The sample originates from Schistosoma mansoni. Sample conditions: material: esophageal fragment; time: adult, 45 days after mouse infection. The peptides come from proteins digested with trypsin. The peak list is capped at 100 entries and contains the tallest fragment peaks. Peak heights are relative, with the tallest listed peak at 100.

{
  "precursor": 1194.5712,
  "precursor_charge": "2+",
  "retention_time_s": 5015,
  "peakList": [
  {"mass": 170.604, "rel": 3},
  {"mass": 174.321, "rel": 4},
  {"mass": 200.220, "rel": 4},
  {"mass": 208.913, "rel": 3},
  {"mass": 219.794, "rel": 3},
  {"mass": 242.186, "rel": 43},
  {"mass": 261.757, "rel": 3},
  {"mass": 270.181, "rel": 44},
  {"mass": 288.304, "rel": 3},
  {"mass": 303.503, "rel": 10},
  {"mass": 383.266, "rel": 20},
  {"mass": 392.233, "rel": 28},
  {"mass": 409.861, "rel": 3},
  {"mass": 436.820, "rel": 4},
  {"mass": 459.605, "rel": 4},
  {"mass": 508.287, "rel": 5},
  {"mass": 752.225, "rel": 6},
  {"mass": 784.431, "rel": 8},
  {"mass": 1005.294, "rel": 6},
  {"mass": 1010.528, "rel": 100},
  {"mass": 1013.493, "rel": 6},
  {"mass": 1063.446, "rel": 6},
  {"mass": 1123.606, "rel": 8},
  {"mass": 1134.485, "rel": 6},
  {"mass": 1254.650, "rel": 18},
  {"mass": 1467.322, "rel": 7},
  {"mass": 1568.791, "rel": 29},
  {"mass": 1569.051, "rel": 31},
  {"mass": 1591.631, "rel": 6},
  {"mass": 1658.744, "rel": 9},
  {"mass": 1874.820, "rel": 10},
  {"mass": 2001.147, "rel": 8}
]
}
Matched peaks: 508.29 -> y4 | 784.43 -> y6 | 1010.53 -> y8 | 1123.61 -> y9 | 1254.65 -> y10 | 1658.74 -> y13 | 1874.82 -> y15 | 270.18 -> b2 | 383.27 -> b3 | 1134.49 -> b9 | 242.19 -> a2
Sequences that fit:
* (+57.02)-VLIMDTC(+57.02)EDMIPEYLSFVR | moderate